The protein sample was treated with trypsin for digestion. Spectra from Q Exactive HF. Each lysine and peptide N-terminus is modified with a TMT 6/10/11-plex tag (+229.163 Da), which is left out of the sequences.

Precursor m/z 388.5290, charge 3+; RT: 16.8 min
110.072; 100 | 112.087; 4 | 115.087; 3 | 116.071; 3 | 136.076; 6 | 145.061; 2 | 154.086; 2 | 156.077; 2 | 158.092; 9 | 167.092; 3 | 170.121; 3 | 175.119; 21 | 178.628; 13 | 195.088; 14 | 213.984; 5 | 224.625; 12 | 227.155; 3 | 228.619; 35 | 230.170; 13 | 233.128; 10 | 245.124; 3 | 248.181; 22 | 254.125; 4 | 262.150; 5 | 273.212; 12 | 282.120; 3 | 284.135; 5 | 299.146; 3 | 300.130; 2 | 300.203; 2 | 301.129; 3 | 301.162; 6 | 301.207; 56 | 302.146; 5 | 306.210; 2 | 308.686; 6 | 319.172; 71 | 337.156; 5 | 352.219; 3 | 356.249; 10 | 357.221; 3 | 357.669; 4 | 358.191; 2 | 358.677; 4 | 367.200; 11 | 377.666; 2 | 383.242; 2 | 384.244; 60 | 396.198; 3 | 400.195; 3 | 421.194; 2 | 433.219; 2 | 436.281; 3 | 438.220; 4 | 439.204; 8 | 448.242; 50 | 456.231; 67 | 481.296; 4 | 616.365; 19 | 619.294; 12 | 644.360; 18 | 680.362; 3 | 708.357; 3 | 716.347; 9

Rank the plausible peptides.
- AM(ox)PYHGSR | 99%

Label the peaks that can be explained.
Imm-H 110.07, Imm-R-NH3 112.09, Imm-Y 136.08, internal GS 145.06, y1-NH3+ 158.09, internal HG-CO 167.09, y1+ 175.12, internal HG 195.09, y4++ 228.62, cleaved tag 230.17, y2-NH3+ 245.12, y2+ 262.15, a1+ 273.21, internal HGS 282.12, internal YH 301.13, y3-H2O+ 301.16, b1+ 301.21, y3-NH3+ 302.15, y3+ 319.17, y6++ 358.68, p-CH4SO+++ 367.20, b2-CH4SO+ 384.24, y4-H2O+ 438.22, y4-NH3+ 439.20, b2+ 448.24, y4+ 456.23, b3-CH4SO+ 481.30, y5+ 619.29, b4-CH4SO+ 644.36, a4+ 680.36, b4+ 708.36, y6+ 716.35

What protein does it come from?
NADH dehydrogenase (ubiquinone) complex I, assembly factor 6 (NDUFAF6, A0A9L0SZV1), residues 262 to 269.

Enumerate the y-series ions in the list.
y1, y2, y3, y4, y5 and y6.